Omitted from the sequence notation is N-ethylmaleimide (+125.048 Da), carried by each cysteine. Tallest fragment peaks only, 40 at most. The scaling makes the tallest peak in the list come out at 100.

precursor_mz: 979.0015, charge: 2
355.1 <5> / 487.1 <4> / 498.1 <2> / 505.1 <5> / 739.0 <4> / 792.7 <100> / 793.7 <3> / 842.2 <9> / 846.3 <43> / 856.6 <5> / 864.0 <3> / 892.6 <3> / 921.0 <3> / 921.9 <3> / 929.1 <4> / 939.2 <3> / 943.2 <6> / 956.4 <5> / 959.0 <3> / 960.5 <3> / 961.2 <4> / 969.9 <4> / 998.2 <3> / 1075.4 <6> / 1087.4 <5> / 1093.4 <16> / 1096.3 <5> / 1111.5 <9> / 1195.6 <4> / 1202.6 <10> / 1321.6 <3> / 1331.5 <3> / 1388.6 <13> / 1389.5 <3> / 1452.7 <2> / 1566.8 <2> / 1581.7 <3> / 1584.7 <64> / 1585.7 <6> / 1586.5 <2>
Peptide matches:
#1 ATTVPVGEDQLPMLEQTK (near certain, 99%)
Modified residues: none; Elemental formula: C84H141N21O30S; Monoisotopic mass: 1955.9874 Da; Precursor error: +0.5 ppm; Bonds covered: 9 of 17; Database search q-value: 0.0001; Measured neutral mass: 1955.988 Da; Order not shown by the fragments: A1-T3, P5-V6, Q10-L11, P12-L14, Q16-K18
Ion assignments:
ion	m/z
b4-H2O	355.1
y4-H2O	487.1
y4	505.1
y14 2+	792.7
y15 2+	842.2
y7	846.3
precursor-H2O 2+	969.9
y9	1087.4
b11-H2O	1093.4
b11	1111.5
y10	1202.6
b13-H2O	1321.6
y11	1331.5
y12	1388.6
y12 13C	1389.5
b14	1452.7
y14-H2O	1566.8
b15	1581.7
y14	1584.7
y14 13C	1585.7

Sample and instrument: The protease used was trypsin. The fragmentation method was CID, and the measurements were made on Orbitrap Fusion Lumos. The fragment scans are low resolution (about ±0.5 m/z).